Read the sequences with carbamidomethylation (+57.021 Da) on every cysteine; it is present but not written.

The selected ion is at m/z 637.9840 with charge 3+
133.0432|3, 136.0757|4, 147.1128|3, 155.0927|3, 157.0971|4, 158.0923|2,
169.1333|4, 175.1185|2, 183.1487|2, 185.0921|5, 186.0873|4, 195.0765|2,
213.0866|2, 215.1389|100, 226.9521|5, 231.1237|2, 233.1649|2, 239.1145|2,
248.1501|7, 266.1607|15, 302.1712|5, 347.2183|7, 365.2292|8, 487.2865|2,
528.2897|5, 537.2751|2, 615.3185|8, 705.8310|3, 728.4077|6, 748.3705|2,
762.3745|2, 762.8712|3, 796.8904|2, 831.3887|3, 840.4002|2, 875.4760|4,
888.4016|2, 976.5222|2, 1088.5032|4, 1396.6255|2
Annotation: 133.04: imm C(cam) | 136.08: imm Y | 157.10: internal SP-28 | 158.09: internal QG-28 | 185.09: internal SP | 186.09: internal QG | 215.14: y2 | 239.11: internal TH | 248.15: b2-18 | 266.16: b2 | 302.17: y3 | 347.22: b3-18 | 365.23: b3 | 528.29: b4 | 705.83: b12^2 | 762.37: b13^2 | 762.87: b13^2 13C | 796.89: b14-18^2 | 840.40: b15-18^2 | 888.40: b7
Proposed sequence: HKVYACEVTHQGLSSPV, probability 99%
Formula: C83H130N24O26S
Calculated monoisotopic mass: 1910.9309 Da
Error: -0.4 ppm
Bond coverage: 8 of 16
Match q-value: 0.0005
Specificity: one end was not made by the enzyme
Stretches of unproven order: H1-K2, A5-E7, V8-G12, P16-V17

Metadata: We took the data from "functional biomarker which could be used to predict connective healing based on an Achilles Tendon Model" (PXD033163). Organism of origin: Homo sapiens. Sample details: material: Achilles tendon biopsy; clinical group: acute Achilles tendon rupture; method: C18 nanoLC, Q Exactive HF, data-dependent HCD. Protease for the digest: trypsin. Fragmentation technique: HCD.